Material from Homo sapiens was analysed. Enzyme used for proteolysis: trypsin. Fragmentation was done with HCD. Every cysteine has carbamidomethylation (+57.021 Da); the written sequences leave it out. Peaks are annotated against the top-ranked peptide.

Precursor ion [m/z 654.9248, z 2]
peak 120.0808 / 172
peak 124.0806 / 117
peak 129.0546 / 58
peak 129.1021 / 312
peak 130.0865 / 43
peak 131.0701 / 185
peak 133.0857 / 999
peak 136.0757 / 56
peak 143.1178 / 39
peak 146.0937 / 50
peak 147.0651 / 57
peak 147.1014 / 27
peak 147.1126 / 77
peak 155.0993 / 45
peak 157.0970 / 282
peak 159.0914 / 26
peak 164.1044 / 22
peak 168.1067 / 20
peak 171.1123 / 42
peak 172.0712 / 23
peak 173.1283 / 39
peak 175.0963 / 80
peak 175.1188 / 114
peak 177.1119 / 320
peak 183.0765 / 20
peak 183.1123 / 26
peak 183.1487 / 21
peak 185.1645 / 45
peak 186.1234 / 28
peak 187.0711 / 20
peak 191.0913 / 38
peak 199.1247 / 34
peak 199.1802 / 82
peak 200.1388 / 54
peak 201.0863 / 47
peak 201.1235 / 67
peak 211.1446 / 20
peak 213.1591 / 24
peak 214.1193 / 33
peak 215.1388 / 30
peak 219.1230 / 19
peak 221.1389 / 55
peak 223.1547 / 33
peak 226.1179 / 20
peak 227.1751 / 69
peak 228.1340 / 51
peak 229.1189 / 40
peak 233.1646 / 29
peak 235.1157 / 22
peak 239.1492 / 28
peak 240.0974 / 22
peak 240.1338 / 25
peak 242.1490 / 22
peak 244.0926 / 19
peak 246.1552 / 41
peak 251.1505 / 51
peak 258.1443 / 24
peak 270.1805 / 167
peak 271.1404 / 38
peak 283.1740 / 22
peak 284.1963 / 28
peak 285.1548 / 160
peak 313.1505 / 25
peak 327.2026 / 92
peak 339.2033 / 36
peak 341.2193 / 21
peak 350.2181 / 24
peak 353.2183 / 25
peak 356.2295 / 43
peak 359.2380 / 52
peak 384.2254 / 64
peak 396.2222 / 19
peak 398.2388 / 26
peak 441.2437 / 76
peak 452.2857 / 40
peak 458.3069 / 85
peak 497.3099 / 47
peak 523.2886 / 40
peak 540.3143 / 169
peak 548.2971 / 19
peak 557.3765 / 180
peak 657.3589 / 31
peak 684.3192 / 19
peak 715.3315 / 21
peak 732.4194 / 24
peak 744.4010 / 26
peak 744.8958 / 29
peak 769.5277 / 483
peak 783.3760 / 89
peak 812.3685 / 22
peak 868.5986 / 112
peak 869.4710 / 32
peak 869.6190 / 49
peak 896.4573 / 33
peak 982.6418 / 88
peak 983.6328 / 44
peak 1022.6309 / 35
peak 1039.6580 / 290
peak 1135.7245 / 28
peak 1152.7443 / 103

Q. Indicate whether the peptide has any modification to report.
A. Yes - carbamylation on the N-terminus.

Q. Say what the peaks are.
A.
a1	129.1021
b1	157.0970
y1	175.1188
y2	246.1552
b2	270.1805
internal GNV	271.1404
internal VLA	284.1963
internal LGN	285.1548
b3	327.2026
y3	359.2380
internal LGNV	384.2254
b4	441.2437
y4	458.3069
b5-NH3	523.2886
b5	540.3143
y5	557.3765
y7	769.5277
y8	868.5986
y9	982.6418
y10-NH3	1022.6309
y10	1039.6580
y11-NH3	1135.7245
y11	1152.7443

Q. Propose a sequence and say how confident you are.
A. (+43.01)-LLGNVLVVVLAR (85%)

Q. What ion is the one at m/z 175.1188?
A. Ion: y1. m/z: 175.1188. Corresponds to the last residue (R), charge 1+.